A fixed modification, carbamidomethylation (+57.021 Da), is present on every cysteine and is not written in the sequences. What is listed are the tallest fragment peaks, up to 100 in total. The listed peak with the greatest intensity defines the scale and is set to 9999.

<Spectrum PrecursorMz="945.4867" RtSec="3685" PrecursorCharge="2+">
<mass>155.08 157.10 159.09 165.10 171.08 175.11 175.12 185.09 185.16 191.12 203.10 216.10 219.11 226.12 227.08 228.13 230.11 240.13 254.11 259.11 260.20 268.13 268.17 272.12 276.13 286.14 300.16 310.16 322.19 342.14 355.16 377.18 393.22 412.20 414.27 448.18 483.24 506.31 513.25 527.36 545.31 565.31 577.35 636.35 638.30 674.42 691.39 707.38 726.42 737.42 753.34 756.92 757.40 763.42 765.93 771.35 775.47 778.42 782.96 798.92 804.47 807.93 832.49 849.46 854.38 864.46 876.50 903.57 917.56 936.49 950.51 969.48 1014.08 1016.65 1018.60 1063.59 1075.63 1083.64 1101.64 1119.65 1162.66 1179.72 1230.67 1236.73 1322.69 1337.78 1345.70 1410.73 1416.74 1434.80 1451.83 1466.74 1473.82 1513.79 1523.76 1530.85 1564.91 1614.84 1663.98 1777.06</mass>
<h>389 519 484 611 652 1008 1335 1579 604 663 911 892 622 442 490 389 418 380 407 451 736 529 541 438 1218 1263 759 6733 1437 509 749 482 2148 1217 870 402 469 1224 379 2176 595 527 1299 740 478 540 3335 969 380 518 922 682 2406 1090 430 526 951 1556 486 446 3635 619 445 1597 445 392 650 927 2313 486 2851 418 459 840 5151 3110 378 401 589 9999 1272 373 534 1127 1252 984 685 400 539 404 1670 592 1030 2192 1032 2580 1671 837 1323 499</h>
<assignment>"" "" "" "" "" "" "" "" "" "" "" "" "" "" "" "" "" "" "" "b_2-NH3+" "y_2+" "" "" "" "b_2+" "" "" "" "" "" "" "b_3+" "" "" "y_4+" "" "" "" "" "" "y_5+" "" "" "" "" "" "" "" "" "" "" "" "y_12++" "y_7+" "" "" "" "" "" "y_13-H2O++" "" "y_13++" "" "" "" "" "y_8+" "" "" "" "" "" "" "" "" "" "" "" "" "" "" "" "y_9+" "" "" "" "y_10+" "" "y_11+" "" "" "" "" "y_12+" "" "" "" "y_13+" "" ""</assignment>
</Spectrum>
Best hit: FQTPADK(bio)LAFMGPLK
Est. probability: 0.40

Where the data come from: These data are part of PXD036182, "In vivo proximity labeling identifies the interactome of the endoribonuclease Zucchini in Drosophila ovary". Species sampled: Drosophila melanogaster. Experimental condition: material: ovary; genotype: transgenic Zucchini-TurboID; treatment: bait: Zucchini-TurboID; extract: streptavidin-enriched biotinylated peptides. Digestion of the proteins employed trypsin. MS instrument: Orbitrap Eclipse | fragmentation: HCD.